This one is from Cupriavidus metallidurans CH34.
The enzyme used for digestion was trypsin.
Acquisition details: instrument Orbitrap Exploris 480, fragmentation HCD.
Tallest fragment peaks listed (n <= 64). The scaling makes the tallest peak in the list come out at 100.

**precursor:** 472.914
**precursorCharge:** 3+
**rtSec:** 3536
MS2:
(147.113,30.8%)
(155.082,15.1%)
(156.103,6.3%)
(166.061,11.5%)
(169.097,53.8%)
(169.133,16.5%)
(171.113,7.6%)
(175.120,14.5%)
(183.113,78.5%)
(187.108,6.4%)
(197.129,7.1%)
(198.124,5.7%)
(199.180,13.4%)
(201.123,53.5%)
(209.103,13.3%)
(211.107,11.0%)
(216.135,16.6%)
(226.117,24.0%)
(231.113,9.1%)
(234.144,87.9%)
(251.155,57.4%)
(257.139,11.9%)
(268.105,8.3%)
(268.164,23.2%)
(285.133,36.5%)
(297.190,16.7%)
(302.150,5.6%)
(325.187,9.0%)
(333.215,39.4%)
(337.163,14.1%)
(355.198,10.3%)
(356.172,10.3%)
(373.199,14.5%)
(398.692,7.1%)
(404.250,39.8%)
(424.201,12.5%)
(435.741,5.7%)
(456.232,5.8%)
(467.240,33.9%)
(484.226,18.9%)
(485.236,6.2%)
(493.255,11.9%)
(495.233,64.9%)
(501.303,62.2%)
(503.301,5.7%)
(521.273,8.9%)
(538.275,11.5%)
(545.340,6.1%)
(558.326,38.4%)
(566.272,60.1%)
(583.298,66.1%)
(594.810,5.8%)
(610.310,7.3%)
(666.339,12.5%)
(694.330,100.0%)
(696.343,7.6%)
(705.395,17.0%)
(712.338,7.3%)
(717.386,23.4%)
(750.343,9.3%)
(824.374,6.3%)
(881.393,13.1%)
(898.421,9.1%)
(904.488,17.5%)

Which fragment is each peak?
ion	m/z
y(1)	147.113
y(2)	234.144
y(3)	333.215
y(4)	404.250
y(5)	501.303
y(5)^2	251.155
y(6)	558.326
y(7)	705.395
y(9)	904.488
y(10)^2	521.273
y(11)^2	594.810
b(6)	712.338
y(2)-18	216.135
b(2)-18	211.107
b(4)-18	495.233
b(5)-18	566.272
b(6)-18	694.330
b(8)-18	898.421
b(11)-18^2	583.298
a(2)	201.123
precursor-17^3	467.240
int GP	155.082
int PA	169.097
int AV	171.113
int VS	187.108
int HA	209.103
int GPA	226.117
int FH-28	257.139
int PAV	268.164
int FH	285.133
int FGP	302.150
int GPAV	325.187
int HAQ	337.163
int PAVS	355.198
int FHA	356.172
int FHAQ	484.226

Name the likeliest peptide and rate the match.
  EVFHAQFGPAVSK (high)

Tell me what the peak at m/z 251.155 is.
The ion y(5)^2 gives the peak at m/z 251.155; it corresponds to the last 5 residues (PAVSK), charge 2+.

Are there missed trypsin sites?
No.

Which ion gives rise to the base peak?
For m/z 694.330, the assignment is b(6)-18: the first 6 residues (EVFHAQ), charge 1+ after loss of water.

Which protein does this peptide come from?
Sulfur oxidation protein (SoxZ) (soxZ, Q1LHT2), residues 55 to 67.